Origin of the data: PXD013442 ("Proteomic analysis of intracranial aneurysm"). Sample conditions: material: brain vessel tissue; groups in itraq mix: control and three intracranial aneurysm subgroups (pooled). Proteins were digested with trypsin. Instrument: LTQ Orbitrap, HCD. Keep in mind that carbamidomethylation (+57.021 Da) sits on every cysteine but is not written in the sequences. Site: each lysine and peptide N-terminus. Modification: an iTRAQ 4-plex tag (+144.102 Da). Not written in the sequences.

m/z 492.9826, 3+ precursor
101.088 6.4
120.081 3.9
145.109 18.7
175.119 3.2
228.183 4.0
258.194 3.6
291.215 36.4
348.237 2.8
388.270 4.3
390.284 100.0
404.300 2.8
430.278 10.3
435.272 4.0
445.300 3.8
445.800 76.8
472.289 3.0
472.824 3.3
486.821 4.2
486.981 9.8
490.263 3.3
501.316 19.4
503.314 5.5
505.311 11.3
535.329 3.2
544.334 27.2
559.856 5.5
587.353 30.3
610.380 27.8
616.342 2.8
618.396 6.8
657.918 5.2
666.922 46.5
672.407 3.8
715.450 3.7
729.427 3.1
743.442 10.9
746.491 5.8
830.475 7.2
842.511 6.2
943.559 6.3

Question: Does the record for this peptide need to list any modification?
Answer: No, none.

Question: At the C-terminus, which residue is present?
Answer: K = lysine.

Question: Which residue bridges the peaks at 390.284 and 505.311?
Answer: They sit 115.027 apart, and that matches aspartate (D) (residue mass 115.027).

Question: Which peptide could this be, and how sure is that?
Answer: LTLDKLDVK
Conf.: 0.99

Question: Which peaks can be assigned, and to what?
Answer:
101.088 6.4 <n/a>
120.081 3.9 <n/a>
145.109 18.7 <intact tag>
175.119 3.2 <n/a>
228.183 4.0 <n/a>
258.194 3.6 <b1>
291.215 36.4 <y1>
348.237 2.8 <n/a>
388.270 4.3 <n/a>
390.284 100.0 <y2>
404.300 2.8 <n/a>
430.278 10.3 <b5²⁺>
435.272 4.0 <n/a>
445.300 3.8 <n/a>
445.800 76.8 <y5²⁺>
472.289 3.0 <n/a>
472.824 3.3 <n/a>
486.821 4.2 <b6²⁺>
486.981 9.8 <prec-H2O³⁺>
490.263 3.3 <n/a>
501.316 19.4 <int(LDK)>
503.314 5.5 <y6²⁺>
505.311 11.3 <y3>
535.329 3.2 <b7-H2O²⁺>
544.334 27.2 <b7²⁺>
559.856 5.5 <y7²⁺>
587.353 30.3 <b4>
610.380 27.8 <y8²⁺>
616.342 2.8 <int(DKLD)>
618.396 6.8 <y4>
657.918 5.2 <n/a>
666.922 46.5 <n/a>
672.407 3.8 <n/a>
715.450 3.7 <n/a>
729.427 3.1 <n/a>
743.442 10.9 <n/a>
746.491 5.8 <n/a>
830.475 7.2 <n/a>
842.511 6.2 <n/a>
943.559 6.3 <n/a>

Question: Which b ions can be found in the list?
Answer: b1, b4, b5, b6 and b7.

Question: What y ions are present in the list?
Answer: y1, y2, y3, y4, y5, y6, y7 and y8.

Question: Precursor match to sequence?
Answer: That is an error of -1.9 ppm, since the calculated m/z is 492.9836.

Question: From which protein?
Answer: Phosphoglycerate kinase 1 (PGK1, P00558), residues 7 to 15.